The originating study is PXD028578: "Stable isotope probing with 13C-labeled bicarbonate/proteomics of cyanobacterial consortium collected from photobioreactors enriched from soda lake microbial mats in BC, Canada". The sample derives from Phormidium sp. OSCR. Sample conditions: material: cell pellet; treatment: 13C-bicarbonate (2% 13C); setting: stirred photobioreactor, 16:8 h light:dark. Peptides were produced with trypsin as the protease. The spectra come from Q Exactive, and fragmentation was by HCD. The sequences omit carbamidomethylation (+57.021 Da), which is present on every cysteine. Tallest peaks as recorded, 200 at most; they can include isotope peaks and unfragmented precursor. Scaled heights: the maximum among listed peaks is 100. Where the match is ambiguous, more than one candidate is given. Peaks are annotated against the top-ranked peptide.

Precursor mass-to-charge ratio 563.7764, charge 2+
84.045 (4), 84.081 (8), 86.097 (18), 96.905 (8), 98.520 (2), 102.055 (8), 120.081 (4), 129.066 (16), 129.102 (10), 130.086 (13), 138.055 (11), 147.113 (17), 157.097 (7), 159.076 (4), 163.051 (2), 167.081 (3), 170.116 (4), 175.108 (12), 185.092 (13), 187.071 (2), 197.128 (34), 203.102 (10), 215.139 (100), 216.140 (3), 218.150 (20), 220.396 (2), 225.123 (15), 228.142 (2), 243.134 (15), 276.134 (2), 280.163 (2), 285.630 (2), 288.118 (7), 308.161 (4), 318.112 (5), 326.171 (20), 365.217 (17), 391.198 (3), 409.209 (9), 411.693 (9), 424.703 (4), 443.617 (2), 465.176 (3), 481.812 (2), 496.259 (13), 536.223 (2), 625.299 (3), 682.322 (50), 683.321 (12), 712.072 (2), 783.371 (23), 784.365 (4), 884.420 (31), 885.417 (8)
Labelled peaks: {"147.113": "y1 +K", "218.150": "y2 +A", "365.217": "y3 +F", "496.259": "y4 +M", "625.299": "y5 +E", "682.322": "y6 +G", "783.371": "y7 +T", "884.420": "y8 +T", "243.134": "b2 +EI", "129.102": "y1-H2O", "130.086": "y1-NH3", "225.123": "b2-H2O", "326.171": "b3-H2O", "102.055": "a1", "215.139": "a2", "159.076": "TG internal", "175.108": "TT-CO internal", "185.092": "TT-H2O internal", "187.071": "GE internal", "203.102": "TT internal", "288.118": "TGE internal", "318.112": "GEM internal", "465.176": "GEMF internal", "84.045": "immonium E-H2O", "84.081": "immonium K-NH3", "86.097": "immonium L/I", "120.081": "immonium F", "216.140": "a2 13C", "683.321": "y6 13C", "885.417": "y8 13C"}
Ranking:
1. EITTGEMFAK - 0.99
Modified residues: none; Molecular formula: C49H79N11O17S; Error: +0.6 ppm; Intensity explained: 77%; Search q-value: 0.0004; Protein match: Photosystem I reaction center subunit III (Osc7112_0987, K9VBR0); Position in protein: 144-153; Measured neutral mass: 1125.538 Da